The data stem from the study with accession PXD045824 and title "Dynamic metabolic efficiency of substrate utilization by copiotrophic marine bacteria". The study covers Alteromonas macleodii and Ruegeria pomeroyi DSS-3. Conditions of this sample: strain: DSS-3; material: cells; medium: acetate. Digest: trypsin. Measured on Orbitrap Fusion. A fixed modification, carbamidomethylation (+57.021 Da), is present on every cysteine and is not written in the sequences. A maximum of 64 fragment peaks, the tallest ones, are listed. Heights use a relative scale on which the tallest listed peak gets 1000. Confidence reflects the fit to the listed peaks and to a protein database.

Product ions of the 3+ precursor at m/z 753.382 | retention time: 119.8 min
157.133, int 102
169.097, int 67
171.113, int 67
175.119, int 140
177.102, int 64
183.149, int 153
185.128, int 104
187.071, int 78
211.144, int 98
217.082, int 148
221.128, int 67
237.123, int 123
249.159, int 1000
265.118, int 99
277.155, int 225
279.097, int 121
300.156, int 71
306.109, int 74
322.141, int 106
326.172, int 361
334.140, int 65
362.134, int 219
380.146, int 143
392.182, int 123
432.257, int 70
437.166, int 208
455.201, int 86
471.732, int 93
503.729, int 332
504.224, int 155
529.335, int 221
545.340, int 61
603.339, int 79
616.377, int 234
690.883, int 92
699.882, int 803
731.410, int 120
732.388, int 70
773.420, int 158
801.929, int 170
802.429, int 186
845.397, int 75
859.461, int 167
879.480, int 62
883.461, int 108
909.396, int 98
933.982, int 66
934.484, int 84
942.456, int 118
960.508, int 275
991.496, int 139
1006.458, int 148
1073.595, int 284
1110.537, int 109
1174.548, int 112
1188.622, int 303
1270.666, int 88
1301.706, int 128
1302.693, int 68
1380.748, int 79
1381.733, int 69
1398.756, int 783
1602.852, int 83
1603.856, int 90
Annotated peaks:
  432.257 y3
  545.340 y4
  616.377 y5
  731.410 y6
  859.461 y7
  960.508 y8
  1073.595 y9
  1188.622 y10
  1301.706 y11
  1398.756 y12
  699.882 y12^2+
  773.420 y13^2+
  1602.852 y14
  801.929 y14^2+
  883.461 y15^2+
  933.982 y16^2+
  991.496 y17^2+
  277.155 b2
  392.182 b3
  1380.748 y12-H2O
  1381.733 y12-NH3
  690.883 y12-H2O^2+
  249.159 a2
  157.133 AL-CO internal
  183.149 PL-CO internal
  185.128 AL internal
  187.071 DA internal
  211.144 PL internal
  217.082 DT internal
  237.123 TY-CO internal
  265.118 TY internal
  279.097 YD internal
  300.156 DAL internal
  322.141 TYG internal
  326.172 PLD internal
  362.134 YDT-H2O internal
  380.146 YDT internal
  437.166 DTYG internal
  802.429 y14^2+ isotope
  934.484 y16^2+ isotope
  1603.856 y14 isotope
Top hit: LYDTYGFPLDLTQDALREK (very strong, 99%)
PTMs: none
Formula: C103H156N24O33
Explained intensity: 77%
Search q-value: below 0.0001
From protein: Alanine--tRNA ligase (alaS, Q5LRU1)
Location: 390-408
Taxon: Ruegeria pomeroyi
Order not fixed by the main ion series: L1-Y2, R17-K19